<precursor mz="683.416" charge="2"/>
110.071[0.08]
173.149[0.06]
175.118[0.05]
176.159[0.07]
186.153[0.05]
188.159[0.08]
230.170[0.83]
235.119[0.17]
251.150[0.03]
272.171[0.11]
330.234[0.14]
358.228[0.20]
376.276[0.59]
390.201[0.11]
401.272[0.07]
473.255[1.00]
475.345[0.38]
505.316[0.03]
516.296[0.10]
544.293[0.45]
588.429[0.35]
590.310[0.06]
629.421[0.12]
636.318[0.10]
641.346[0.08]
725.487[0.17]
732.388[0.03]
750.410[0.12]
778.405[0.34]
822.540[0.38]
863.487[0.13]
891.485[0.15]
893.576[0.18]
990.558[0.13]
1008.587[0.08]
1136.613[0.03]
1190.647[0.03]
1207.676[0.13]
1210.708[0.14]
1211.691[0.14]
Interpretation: [TMT6plex]-QDAPHLVK[TMT6plex]
Posterior probability: 99%
Also possible: none close
Modifications: a TMT 6/10/11-plex tag on the N-terminus and a TMT 6/10/11-plex tag on K8
Elemental formula: C56[13C]8H106N14[15N]2O16
Calculated mass: 1364.8182 Da
Explained intensity: 78%
Cleavages seen: 7 of 7
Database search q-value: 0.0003
Precursor neutral mass: 1364.817 Da
Identified fragments: 376.276 y1, 475.345 y2, 588.429 y3, 725.487 y4, 822.540 y5, 893.576 y6, 358.228 b1, 473.255 b2, 544.293 b3, 641.346 b4, 778.405 b5, 891.485 b6, 990.558 b7, 330.234 a1, 516.296 a3, 750.410 a5, 235.119 internal-PH, 251.150 internal-HL, 110.071 immonium H, 230.170 intact tag

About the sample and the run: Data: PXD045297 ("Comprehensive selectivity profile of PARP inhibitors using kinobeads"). Taxon: Homo sapiens. Sample conditions: material: lysate mix of HEK293, K-562, HepG2 cells and placenta; method: kinobeads pull-down, TMT labelled. Proteins were subjected to digestion with trypsin.